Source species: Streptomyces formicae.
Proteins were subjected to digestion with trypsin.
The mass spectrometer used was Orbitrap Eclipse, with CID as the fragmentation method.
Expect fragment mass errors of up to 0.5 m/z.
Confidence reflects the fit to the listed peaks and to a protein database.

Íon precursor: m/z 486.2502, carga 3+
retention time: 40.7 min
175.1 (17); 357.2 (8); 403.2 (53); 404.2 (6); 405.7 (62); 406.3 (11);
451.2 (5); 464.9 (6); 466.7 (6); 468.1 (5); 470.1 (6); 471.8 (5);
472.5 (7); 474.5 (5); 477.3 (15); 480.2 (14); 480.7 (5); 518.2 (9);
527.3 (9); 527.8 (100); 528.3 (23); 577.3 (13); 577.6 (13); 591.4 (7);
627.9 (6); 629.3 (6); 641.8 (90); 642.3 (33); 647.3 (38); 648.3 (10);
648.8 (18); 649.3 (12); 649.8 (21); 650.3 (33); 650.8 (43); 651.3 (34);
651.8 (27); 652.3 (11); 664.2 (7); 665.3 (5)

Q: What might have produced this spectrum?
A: (tmtpro)-RFSDEDVER, 0.99

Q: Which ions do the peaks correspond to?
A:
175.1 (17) [y1]; 357.2 (8) [unknown]; 403.2 (53) [y3]; 404.2 (6) [y3 iso1]; 405.7 (62) [b4++]; 406.3 (11) [unknown];
451.2 (5) [unknown]; 464.9 (6) [unknown]; 466.7 (6) [unknown]; 468.1 (5) [unknown]; 470.1 (6) [b5++]; 471.8 (5) [unknown];
472.5 (7) [unknown]; 474.5 (5) [unknown]; 477.3 (15) [unknown]; 480.2 (14) [p-H2O+++]; 480.7 (5) [unknown]; 518.2 (9) [y4];
527.3 (9) [unknown]; 527.8 (100) [b6++]; 528.3 (23) [unknown]; 577.3 (13) [b7++]; 577.6 (13) [unknown]; 591.4 (7) [b2-NH3];
627.9 (6) [unknown]; 629.3 (6) [y5-H2O]; 641.8 (90) [b8++]; 642.3 (33) [unknown]; 647.3 (38) [y5]; 648.3 (10) [y5 iso1];
648.8 (18) [unknown]; 649.3 (12) [unknown]; 649.8 (21) [unknown]; 650.3 (33) [unknown]; 650.8 (43) [unknown]; 651.3 (34) [unknown];
651.8 (27) [unknown]; 652.3 (11) [unknown]; 664.2 (7) [unknown]; 665.3 (5) [unknown]